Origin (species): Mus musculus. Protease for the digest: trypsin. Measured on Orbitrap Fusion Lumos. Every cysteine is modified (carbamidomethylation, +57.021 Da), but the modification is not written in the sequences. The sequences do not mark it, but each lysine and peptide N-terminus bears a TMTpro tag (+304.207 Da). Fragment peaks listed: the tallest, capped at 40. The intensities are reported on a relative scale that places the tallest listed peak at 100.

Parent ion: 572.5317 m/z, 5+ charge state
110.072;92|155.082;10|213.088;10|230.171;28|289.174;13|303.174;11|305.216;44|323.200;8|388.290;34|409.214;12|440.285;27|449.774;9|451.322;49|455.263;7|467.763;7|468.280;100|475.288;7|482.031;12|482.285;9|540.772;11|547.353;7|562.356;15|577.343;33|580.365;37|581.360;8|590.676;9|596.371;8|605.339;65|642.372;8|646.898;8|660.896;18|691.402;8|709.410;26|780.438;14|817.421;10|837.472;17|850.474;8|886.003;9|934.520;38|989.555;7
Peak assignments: y1 (451.322); y2 (580.365); y3 (709.410); y5 (837.472); y6 (934.520); y6²⁺ (467.763); b1 (468.280); b2 (605.339); b2²⁺ (303.174); b4 (817.421); b4²⁺ (409.214); b6³⁺ (455.263); b8³⁺ (642.372); y2-H2O (562.356); y3-H2O (691.402); a1 (440.285); a2 (577.343); internal PG (155.082); internal PD (213.088); internal KN (547.353); Imm-H (110.072); tag ion (305.216)
Top hit: YHPDKNKEPGAEEK (prob. 99%)
Chemical formula: C103[13C]28H208N24[15N]8O37
Theoretical neutral mass: 2857.6080 Da
Explained intensity: 74%
Source protein: DnaJ homolog subfamily B member 1 (Dnajb1, Q9QYJ3)
Organism: Mus musculus
Measured neutral mass: 2857.622 Da
Stretches of unproven order: P3-D4, K5-N6, K7-E8, G10-A11